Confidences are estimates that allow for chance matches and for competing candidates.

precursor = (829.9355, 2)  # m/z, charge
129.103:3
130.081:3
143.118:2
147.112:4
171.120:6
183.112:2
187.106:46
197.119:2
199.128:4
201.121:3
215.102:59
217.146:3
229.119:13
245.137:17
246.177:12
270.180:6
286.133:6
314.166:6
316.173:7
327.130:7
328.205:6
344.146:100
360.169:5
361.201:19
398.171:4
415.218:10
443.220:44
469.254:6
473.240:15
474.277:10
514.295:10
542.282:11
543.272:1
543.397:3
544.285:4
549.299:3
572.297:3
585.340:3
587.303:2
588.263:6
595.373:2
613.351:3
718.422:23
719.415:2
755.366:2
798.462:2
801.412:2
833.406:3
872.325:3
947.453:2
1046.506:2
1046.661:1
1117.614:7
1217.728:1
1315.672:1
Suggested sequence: DVEVVAVNDPFIDVK [0.99]
Mods: none | Chemical formula: C75H119N17O25 | Error: +0.1 ppm | Share of listed intensity explained: 74% | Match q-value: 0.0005 | Protein: Glyceraldehyde-3-phosphate dehydrogenase (A0A1Z5L6N5) | Location: 24-38 | Organism: Ornithodoros moubata | Residues whose order the peaks leave open: D1-V2, A6-V7, N8-D9, P10-F11
Assigned peaks:
| m/z | ion |
|---|---|
| 129.10 | y1-H2O |
| 147.11 | y1 |
| 187.11 | a2 |
| 201.12 | internal VE-CO |
| 215.10 | b2 |
| 229.12 | internal VE |
| 246.18 | y2 |
| 270.18 | internal VVA |
| 327.13 | internal NDP |
| 344.15 | b3 |
| 361.20 | y3 |
| 415.22 | a4 |
| 443.22 | b4 |
| 473.24 | internal DPFI |
| 474.28 | y4 |
| 542.28 | b5 |
| 718.42 | y6 |
| 719.42 | y6 iso1 |
| 947.45 | y8 |
| 1117.61 | y10 |

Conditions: Source species: Ornithodoros moubata. The sample: material: saliva; time: adult, newly moulted, 4 months old; treatment: pilocarpine-stimulated salivation. Enzyme: trypsin. MS/MS acquired on TripleTOF 6600.